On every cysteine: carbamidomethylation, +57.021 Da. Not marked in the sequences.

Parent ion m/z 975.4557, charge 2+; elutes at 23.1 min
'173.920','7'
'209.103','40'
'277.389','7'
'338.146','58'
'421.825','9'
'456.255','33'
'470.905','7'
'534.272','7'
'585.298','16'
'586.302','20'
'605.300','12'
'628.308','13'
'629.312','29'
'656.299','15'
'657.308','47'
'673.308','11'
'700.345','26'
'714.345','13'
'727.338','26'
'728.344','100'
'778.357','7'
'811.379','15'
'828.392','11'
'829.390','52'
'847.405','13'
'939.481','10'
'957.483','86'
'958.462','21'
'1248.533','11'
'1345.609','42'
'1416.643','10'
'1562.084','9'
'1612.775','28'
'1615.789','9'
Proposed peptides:
1. AHEPVAPPEDKESESEAK (probable, 90%)
Elemental formula: C82H128N22O33; Monoisotopic mass: 1948.9014 Da; Precursor mass error: -2.3 ppm; Bonds covered: 4 of 17; Protein match: Phosphatidate cytidylyltransferase 2 (CDS2, O95674); Location: 9-26; Species: Homo sapiens; Observed mass: 1948.897 Da
Peak annotations:
mz,ion
209.10,b2
338.15,b3
534.27,b5
605.30,b6
673.31,y12(2+)
1345.61,y12
1416.64,y13
1612.78,y15

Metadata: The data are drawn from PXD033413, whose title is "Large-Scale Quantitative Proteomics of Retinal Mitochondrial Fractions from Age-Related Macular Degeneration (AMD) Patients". Derived from Homo sapiens. Sample details: material: retinal pigment epithelium, organelle-enriched fraction; clinical group: early AMD (Minnesota Grading System stage 2). enzyme=trypsin. MS/MS acquired on Orbitrap Fusion Lumos.